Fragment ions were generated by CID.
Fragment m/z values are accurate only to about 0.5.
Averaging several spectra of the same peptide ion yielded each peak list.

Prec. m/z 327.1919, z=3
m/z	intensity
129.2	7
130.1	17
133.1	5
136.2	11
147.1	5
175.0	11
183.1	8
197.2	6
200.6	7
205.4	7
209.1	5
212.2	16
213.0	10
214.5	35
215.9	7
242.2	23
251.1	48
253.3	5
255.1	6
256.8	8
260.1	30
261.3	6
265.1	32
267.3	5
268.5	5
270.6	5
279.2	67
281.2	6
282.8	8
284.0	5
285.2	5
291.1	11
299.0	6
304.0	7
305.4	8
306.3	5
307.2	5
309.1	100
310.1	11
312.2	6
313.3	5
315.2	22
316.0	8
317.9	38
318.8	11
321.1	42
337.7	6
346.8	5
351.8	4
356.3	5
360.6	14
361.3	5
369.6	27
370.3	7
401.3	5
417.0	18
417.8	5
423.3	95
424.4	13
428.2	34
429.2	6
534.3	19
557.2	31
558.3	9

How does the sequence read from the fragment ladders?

The neutral mass calculated from the precursor m/z 327.1919 and charge 3+ is 978.554 Da.

y ions, from the C-terminus, starting at water plus a proton (19.018):
y1 147.1: +128.1 = K/Q
y2 260.1: +113.0 = L/I
y3 423.3: +163.2 = Y
Difference between MH+ and the last y ion: 556.3 = an unassigned stretch

b series read N-terminus first; origin at a proton (1.007):
b2 242.2: +241.2 = a gap that fits K/Q + L/I (order open)
b3 428.2: +186.0 = W
b4 557.2: +129.0 = E
Between the last b ion and the whole peptide (MH+ - H2O): 404.4 = an unassigned stretch

The steps fix <241.2>WEYL(K/Q), where a mass stands for residues that they leave open. Each L may be isoleucine.

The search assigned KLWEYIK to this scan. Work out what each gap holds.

KL weighs 241.179, for the gap of 241.2.
Calculated mass 978.554 Da; observed 978.554 Da.

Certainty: good
Fragment matches: 147.1 y1+ | 260.1 y2+ | 423.3 y3+ | 212.2 y3++ | 369.6 y5++ | 242.2 b2+ | 428.2 b3+ | 214.5 b3++ | 557.2 b4+ | 279.2 b4++ | 130.1 y1-NH3+ | 360.6 b5++ or y5-H2O++ | 321.1 prec-H2O+++ | 136.2 Imm-Y | 424.4 y3+ isotope | 429.2 b3+ isotope | 558.3 b4+ isotope